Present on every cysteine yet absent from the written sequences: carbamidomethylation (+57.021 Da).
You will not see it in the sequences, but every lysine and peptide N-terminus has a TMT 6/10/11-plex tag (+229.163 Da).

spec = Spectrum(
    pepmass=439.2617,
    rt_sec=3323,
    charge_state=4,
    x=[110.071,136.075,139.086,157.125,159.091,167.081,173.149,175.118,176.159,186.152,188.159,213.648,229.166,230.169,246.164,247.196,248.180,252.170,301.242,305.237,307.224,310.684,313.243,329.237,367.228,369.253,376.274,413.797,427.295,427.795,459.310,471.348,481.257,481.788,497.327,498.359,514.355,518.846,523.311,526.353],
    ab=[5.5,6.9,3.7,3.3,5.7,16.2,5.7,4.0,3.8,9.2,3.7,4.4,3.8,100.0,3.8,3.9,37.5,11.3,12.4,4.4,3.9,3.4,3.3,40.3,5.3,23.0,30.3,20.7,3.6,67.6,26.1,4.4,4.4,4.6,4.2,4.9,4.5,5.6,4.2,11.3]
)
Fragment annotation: 376.274 y(1) +K, 523.311 y(2) +M[Oxidation], 310.684 y(3)++ +P, 329.237 b(1) +V, 497.327 b(3) +PA, 427.795 b(4)++ +K, 459.310 y(2)-CH4SO, 518.846 b(6)-H3PO4++, 301.242 a(1), 526.353 internal PAK, 230.169 tag ion
Top hit: VPAKLS[Phospho]PM[Oxidation]K - 99%
PTMs: phosphorylation on S6 and oxidation on M8 | Molecular formula: C68[13C]12H140N14[15N]3O21PS | Calculated mass: 1753.0182 Da | Share of listed intensity explained: 58% | Cleavages seen: 6 of 8 | Protein: Nuclear pore complex protein Nup214 (NUP214, P35658) | Location: 935-943 | Neutral mass: 1753.018 Da | Order not shown by the fragments: P2-A3, L5-S6

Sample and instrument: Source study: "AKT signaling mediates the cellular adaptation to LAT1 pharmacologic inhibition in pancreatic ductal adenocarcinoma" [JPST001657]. The origin of the sample is Homo sapiens. The digesting enzyme was trypsin. Run on Q Exactive.